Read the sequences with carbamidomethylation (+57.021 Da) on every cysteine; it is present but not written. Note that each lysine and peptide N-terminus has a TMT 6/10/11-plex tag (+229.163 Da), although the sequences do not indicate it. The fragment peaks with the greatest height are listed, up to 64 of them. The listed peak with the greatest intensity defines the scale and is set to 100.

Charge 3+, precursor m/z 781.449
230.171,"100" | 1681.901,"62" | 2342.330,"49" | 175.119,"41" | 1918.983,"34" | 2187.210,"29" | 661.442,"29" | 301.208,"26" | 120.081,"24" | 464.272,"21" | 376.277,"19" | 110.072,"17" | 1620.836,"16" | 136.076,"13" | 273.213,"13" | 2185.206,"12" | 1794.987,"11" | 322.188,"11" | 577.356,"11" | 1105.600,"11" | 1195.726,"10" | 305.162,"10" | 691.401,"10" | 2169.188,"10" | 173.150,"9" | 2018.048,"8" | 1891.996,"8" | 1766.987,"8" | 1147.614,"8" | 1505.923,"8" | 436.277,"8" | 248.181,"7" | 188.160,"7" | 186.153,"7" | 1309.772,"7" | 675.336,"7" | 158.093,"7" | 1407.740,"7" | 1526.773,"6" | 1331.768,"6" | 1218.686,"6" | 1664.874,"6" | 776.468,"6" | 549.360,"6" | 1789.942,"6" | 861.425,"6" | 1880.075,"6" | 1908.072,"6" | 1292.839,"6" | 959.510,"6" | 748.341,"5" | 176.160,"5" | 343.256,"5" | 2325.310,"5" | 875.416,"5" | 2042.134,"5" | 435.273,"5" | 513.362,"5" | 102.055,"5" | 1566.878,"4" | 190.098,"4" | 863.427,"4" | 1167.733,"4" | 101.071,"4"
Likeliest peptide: AYINFKNQEDIILFR
Estimated confidence: confident
Competing matches: none
Intensity explained: 65%; Source protein: Regulator of nonsense transcripts 3B (UPF3B, Q9BZI7); Measured neutral mass: 2341.325 Da; Order not shown by the fragments: F5-K6, Q8-E9
Explained peaks: imm(Q) at 101.071; imm(E) at 102.055; imm(F) at 120.081; imm(Y) at 136.076; y1-NH3 at 158.093; y1 at 175.119; whole tag at 230.171; a1 at 273.213; b1 at 301.208; y2-NH3 at 305.162; y2 at 322.188; y3 at 435.273; a2 at 436.277; b2 at 464.272; a3 at 549.360; b3 at 577.356; y5 at 661.442; b4 at 691.401; y6 at 776.468; y9 at 1147.614; a6 at 1167.733; b6 at 1195.726; b7 at 1309.772; b9 at 1566.878; b10-NH3 at 1664.874; b10 at 1681.901; a11 at 1766.987; b11 at 1794.987; a12 at 1880.075; b12 at 1908.072; y14 at 2042.134; parent at 2342.330

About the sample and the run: Organism of origin: Homo sapiens. For digestion, trypsin was used. Spectra from Q Exactive HF-X. Processing: isotope clusters collapsed and converted to charge 1; other peaks left as measured.